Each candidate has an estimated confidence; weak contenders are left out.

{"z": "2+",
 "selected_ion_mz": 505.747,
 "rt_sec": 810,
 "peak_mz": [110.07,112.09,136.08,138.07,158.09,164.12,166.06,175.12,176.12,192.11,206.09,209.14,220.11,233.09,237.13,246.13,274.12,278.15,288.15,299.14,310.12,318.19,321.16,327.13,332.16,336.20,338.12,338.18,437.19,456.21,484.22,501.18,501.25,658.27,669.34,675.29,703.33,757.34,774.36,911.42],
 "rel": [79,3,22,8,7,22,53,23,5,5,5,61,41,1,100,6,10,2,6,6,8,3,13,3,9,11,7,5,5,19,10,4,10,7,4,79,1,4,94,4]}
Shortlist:
  VHVC[+71.0371]YYR (75%)
  anything else (25%)
Precursor neutral mass: 1009.479 Da
Identified fragments: [(237.13, "b2"), (774.36, "y5"), (110.07, "H immonium"), (675.29, "y4"), (209.14, "a2"), (175.12, "y1"), (136.08, "Y immonium"), (456.21, "y6 2+"), (321.16, "y2-NH3"), (336.20, "b3"), (484.22, "y3-NH3"), (274.12, "int. VC[+71.0371]"), (501.25, "y3"), (310.12, "int. C[+71.0371]Y-CO"), (338.12, "int. C[+71.0371]Y"), (658.27, "y4-NH3"), (158.09, "y1-NH3"), (299.14, "int. YY-CO"), (246.13, "int. VC[+71.0371]-CO"), (437.19, "int. VC[+71.0371]Y"), (338.18, "y2"), (911.42, "y6"), (757.34, "y5-NH3"), (501.18, "int. C[+71.0371]YY"), (327.13, "int. YY"), (112.09, "R-NH3 immonium"), (318.19, "b3-H2O")]

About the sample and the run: Taxonomy: Arabidopsis thaliana. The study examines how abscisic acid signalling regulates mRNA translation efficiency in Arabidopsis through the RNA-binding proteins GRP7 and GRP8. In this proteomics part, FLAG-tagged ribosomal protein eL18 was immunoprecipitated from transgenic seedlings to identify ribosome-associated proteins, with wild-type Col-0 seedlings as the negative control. Sample details: material: seedlings, 3 days old; strain: Col-0; genotype: pACTIN2::FLAG-eL18y transgenic; extract: anti-FLAG immunoprecipitate; method: in-gel digest, nanoLC-MS/MS Q Exactive. The digestion used trypsin. Fragmentation type: HCD.